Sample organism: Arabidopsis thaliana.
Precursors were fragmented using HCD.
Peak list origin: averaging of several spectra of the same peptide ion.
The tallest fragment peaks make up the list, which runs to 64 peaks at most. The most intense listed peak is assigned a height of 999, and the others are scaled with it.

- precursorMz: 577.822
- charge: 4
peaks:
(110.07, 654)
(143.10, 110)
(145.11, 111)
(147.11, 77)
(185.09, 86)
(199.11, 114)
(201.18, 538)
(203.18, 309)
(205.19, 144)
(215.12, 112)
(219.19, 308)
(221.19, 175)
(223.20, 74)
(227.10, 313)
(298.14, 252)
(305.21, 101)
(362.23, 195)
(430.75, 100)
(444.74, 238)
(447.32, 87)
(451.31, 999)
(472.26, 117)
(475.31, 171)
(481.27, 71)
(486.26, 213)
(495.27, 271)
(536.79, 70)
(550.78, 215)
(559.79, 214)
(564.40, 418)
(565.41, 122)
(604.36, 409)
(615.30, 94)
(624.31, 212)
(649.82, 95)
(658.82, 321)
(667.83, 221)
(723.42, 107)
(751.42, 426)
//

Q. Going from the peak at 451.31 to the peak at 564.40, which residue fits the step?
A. Gap 113.09: leucine or isoleucine (L/I), residue mass 113.08.

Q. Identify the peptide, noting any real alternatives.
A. (+304.21)-GIEFHTEESPEAIIK(+304.21), probability 0.99

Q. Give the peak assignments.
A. 451.31 (y1) | 110.07 (H immonium) | 751.42 (b4) | 564.40 (y2) | 604.36 (b3) | 658.82 (b9-H2O++) | 227.10 (PE internal) | 495.27 (b6++) | 298.14 (PEA internal) | 444.74 (b5++) | 667.83 (b9++) | 550.78 (b7-H2O++) | 559.79 (b7++) | 486.26 (b6-H2O++) | 624.31 (b8++) | 362.23 (b1) | 475.31 (b2) | 565.41 (y2 isotope) | 199.11 (PE-CO internal) | 723.42 (a4) | 305.21 (cleaved tag) | 615.30 (b8-H2O++) | 447.32 (a2) | 185.09 (SP internal)